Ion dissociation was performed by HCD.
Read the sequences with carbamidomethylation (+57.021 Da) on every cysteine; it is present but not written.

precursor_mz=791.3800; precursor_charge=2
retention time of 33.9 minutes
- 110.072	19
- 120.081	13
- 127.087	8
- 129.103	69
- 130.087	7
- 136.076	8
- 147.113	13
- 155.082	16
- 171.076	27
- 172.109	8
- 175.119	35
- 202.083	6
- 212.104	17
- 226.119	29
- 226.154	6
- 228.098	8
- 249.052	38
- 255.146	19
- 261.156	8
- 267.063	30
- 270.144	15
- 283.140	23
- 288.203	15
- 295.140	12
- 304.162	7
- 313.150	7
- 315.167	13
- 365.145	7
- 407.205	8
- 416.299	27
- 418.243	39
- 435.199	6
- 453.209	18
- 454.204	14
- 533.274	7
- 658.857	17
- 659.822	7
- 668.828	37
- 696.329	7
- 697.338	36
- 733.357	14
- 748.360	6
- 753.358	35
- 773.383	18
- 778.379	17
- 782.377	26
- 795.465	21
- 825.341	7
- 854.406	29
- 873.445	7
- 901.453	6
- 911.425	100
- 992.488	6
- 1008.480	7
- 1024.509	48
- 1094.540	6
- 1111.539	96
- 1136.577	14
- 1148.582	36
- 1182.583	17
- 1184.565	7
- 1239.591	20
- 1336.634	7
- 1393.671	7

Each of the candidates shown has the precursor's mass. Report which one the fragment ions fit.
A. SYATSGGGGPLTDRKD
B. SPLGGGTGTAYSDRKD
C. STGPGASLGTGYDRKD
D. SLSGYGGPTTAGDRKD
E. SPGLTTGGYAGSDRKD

C, namely STGPGASLGTGYDRKD. Looking at matched b and y ions, we get 2 for A, 3 for B, 14 for C, 2 for D and 4 for E.

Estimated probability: 0.99
Peak identities:
m/z 127.087: int. GP-CO
m/z 136.076: immonium Y
m/z 155.082: int. GP
m/z 171.076: b2-H2O
m/z 212.104: int. GPG
m/z 226.119: int. PGA
m/z 228.098: b3-H2O
m/z 283.140: int. GPGA
m/z 313.150: int. TGPG
m/z 418.243: y3
m/z 435.199: int. YDR
m/z 453.209: b6-H2O
m/z 533.274: y4
m/z 659.822: y13-H2O++
m/z 668.828: y13++
m/z 696.329: y5
m/z 697.338: y14++
m/z 753.358: y6
m/z 782.377: p-H2O++
m/z 854.406: y7
m/z 911.425: y8
m/z 1024.509: y9
m/z 1111.539: y10
m/z 1182.583: y11
m/z 1239.591: y12
m/z 1336.634: y13
m/z 1393.671: y14